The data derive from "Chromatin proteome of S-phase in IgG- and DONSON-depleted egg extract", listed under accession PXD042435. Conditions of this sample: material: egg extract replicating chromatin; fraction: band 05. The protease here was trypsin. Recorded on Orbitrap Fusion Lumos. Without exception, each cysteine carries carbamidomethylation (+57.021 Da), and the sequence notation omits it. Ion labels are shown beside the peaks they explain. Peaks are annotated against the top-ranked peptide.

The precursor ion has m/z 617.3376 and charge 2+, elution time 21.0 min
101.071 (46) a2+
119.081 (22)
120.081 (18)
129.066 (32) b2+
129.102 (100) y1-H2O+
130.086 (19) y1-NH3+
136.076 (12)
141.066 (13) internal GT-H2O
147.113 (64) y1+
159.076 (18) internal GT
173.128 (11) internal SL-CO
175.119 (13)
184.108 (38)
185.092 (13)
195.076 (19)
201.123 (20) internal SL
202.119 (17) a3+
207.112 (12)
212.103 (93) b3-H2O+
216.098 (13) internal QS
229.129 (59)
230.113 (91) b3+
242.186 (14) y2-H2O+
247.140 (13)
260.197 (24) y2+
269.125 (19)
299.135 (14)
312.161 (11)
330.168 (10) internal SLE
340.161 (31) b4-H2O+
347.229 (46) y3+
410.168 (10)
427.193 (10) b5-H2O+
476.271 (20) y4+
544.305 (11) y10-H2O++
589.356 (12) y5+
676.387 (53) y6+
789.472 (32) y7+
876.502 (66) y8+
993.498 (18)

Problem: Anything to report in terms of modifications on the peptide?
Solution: No modification to report.

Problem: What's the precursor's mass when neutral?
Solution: It is 1232.661 Da, since (m/z − 1.00728) × 2 gives that value.

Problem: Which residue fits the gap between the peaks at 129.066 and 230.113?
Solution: It works out to 101.047, which fits threonine (T) (residue mass 101.048).

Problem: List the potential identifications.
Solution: AGTQSLSLESLK [99%]

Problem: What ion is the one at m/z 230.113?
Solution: The peak at m/z 230.113 is the ion b3+, which here means the first 3 residues (AGT), charge 1+.

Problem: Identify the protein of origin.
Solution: Homeotic protein spalt-major (XELAEV_18046188mg, A0A974H0M4), residues 268 to 279 (other genes whose proteins hold it: 5).